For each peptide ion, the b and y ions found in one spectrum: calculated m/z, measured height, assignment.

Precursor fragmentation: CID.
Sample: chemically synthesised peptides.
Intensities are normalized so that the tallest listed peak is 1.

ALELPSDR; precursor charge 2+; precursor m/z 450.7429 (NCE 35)
175.119	0.007 "y1+"
185.128	0.329 "b2+"
237.619	0.063 "y4++"
290.146	0.002 "y2+"
294.161	0.003 "y5++"
314.171	0.282 "b3+"
358.682	0.113 "y6++"
377.178	0.016 "y3+"
415.224	0.040 "y7++"
427.255	0.626 "b4+"
474.231	1.000 "y4+"
524.308	0.012 "b5+"
587.315	0.411 "y5+"
611.340	0.001 "b6+"
716.357	0.728 "y6+"
726.367	0.006 "b7+"
829.441	0.001 "y7+"

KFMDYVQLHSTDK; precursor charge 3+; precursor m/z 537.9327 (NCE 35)
204.109	0.002 "b3++"
262.140	0.012 "y2+"
276.171	0.018 "b2+"
294.143	0.034 "y5++"
343.154	0.003 "b5++"
350.685	0.013 "y6++"
363.187	0.018 "y3+"
392.689	0.016 "b6++"
407.211	0.018 "b3+"
414.714	0.019 "y7++"
450.219	0.109 "y4+"
456.718	0.016 "b7++"
464.248	0.028 "y8++"
522.238	0.108 "b4+"
545.780	0.104 "y9++"
581.789	0.054 "b9++"
587.278	0.146 "y5+"
603.293	0.088 "y10++"
625.305	0.018 "b10++"
668.814	0.365 "y11++"
675.829	0.007 "b11++"
685.301	0.078 "b5+"
700.362	0.128 "y6+"
733.343	0.319 "b12++"
742.348	1.000 "y12++"
784.370	0.057 "b6+"
828.421	0.102 "y7+"
912.428	0.041 "b7+"
927.489	0.023 "y8+"
1025.512	0.023 "b8+"
1090.553	0.011 "y9+"
1162.571	0.001 "b9+"
1205.580	0.015 "y10+"

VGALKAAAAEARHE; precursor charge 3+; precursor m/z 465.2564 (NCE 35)
143.063	0.005 "y2++"
148.060	0.034 "y1+"
157.097	0.044 "b2+"
221.114	0.002 "y3++"
228.134	0.066 "b3+"
235.160	0.027 "b5++"
256.632	0.144 "y4++"
285.119	0.036 "y2+"
306.197	0.010 "b7++"
321.154	0.054 "y5++"
341.218	0.038 "b4+"
356.672	0.135 "y6++"
377.235	0.013 "b9++"
392.191	0.104 "y7++"
427.709	0.058 "y8++"
441.220	0.093 "y3+"
469.313	0.006 "b5+"
477.274	0.012 "b11++"
512.258	0.231 "y4+"
527.275	0.304 "y10++"
540.350	0.024 "b6+"
555.325	0.088 "b12++"
583.817	0.196 "y11++"
611.388	0.079 "b7+"
619.336	0.355 "y12++"
623.854	0.199 "b13++"
641.300	0.205 "y5+"
647.847	1.000 "y13++"
682.425	0.104 "b8+"
712.337	0.077 "y6+"
753.462	0.081 "b9+"
783.374	0.066 "y7+"
854.411	0.025 "y8+"
882.504	0.042 "b10+"
925.449	0.030 "y9+"
953.541	0.005 "b11+"
1053.544	0.001 "y10+"
1109.643	0.002 "b12+"

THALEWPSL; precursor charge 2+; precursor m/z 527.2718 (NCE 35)
212.121	0.002 "b4++"
219.134	0.066 "y2+"
239.114	0.016 "b2+"
276.642	0.002 "b5++"
310.151	0.013 "b3+"
316.187	0.768 "y3+"
369.682	0.001 "b6++"
418.208	0.196 "b7++"
423.235	0.040 "b4+"
461.725	0.224 "b8++"
502.266	0.284 "y4+"
552.278	0.293 "b5+"
631.309	0.022 "y5+"
738.357	1.000 "b6+"
744.393	0.005 "y6+"
815.430	0.015 "y7+"
835.410	0.046 "b7+"
922.442	0.100 "b8+"

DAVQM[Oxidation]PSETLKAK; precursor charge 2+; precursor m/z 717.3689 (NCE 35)
218.150	0.021 "y2+"
286.140	0.081 "b3+"
345.213	0.003 "y6++"
346.245	0.043 "y3+"
414.198	0.052 "b4+"
437.256	0.016 "y8++"
459.329	0.021 "y4+"
510.773	0.043 "y9++"
560.377	0.071 "y5+"
561.234	0.194 "b5+"
574.803	0.145 "y10++"
608.798	0.006 "b11++"
624.337	0.195 "y11++"
644.316	0.019 "b12++"
658.286	0.013 "b6+"
659.855	0.383 "y12++"
689.419	0.129 "y6+"
745.319	0.015 "b7+"
776.451	0.032 "y7+"
873.504	1.000 "y8+"
874.361	0.395 "b8+"
975.409	0.022 "b9+"
1020.539	0.302 "y9+"
1088.493	0.038 "b10+"
1148.598	0.127 "y10+"
1216.588	0.023 "b11+"
1247.666	0.006 "y11+"
1287.625	0.048 "b12+"
1318.703	0.001 "y12+"

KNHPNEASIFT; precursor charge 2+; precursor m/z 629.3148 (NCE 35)
243.145	0.012 "b2+"
267.134	0.106 "y2+"
296.154	0.001 "b5++"
360.675	0.001 "b6++"
380.204	0.087 "b3+"
380.218	0.087 "y3+"
396.193	0.011 "b7++"
439.709	0.031 "b8++"
467.250	0.007 "y4+"
477.257	0.004 "b4+"
496.251	0.191 "b9++"
508.246	0.003 "y9++"
538.287	0.050 "y5+"
565.267	0.003 "y10++"
569.786	1.000 "b10++"
591.300	0.016 "b5+"
667.330	0.004 "y6+"
720.342	0.050 "b6+"
781.373	0.007 "y7+"
791.379	0.081 "b7+"
878.411	0.192 "b8+"
878.425	0.192 "y8+"
991.496	0.295 "b9+"
1015.484	0.023 "y9+"
1129.527	0.013 "y10+"
1138.564	0.015 "b10+"

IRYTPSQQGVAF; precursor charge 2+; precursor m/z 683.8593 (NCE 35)
237.123	0.152 "y2+"
270.192	0.029 "b2+"
336.192	0.010 "y3+"
393.213	0.025 "y4+"
423.727	0.016 "b7++"
433.256	0.034 "b3+"
487.756	0.040 "b8++"
516.267	0.179 "b9++"
521.272	0.088 "y5+"
534.303	0.443 "b4+"
565.801	0.790 "b10++"
601.320	1.000 "b11++"
627.317	0.030 "y11++"
631.356	0.026 "b5+"
649.330	0.047 "y6+"
718.388	0.043 "b6+"
736.362	0.016 "y7+"
833.415	0.317 "y8+"
846.447	0.145 "b7+"
934.463	0.024 "y9+"
974.505	0.126 "b8+"
1031.527	0.085 "b9+"
1097.526	0.038 "y10+"
1130.595	0.406 "b10+"
1201.632	0.026 "b11+"
1253.627	0.001 "y11+"

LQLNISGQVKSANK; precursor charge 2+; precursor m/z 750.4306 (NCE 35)
242.150	0.172 "b2+"
261.156	0.057 "y2+"
332.193	0.039 "y3+"
355.234	0.083 "b3+"
387.727	0.006 "y7++"
416.238	0.012 "y8++"
419.225	0.267 "y4+"
459.754	0.016 "y9++"
469.277	0.115 "b4+"
516.296	0.033 "y10++"
541.322	0.020 "b10++"
547.320	0.187 "y5+"
573.317	0.069 "y11++"
582.361	0.170 "b5+"
620.356	0.066 "b12++"
629.859	0.613 "y12++"
646.388	0.142 "y6+"
669.393	0.083 "b6+"
677.378	0.076 "b13++"
693.889	0.122 "y13++"
726.414	0.053 "b7+"
774.447	0.038 "y7+"
831.468	0.295 "y8+"
854.473	0.048 "b8+"
918.500	1.000 "y9+"
953.541	0.148 "b9+"
1031.584	0.230 "y10+"
1081.636	0.088 "b10+"
1145.627	0.299 "y11+"
1168.668	0.049 "b11+"
1239.706	0.118 "b12+"
1258.711	0.291 "y12+"
1353.749	0.083 "b13+"
1386.770	0.001 "y13+"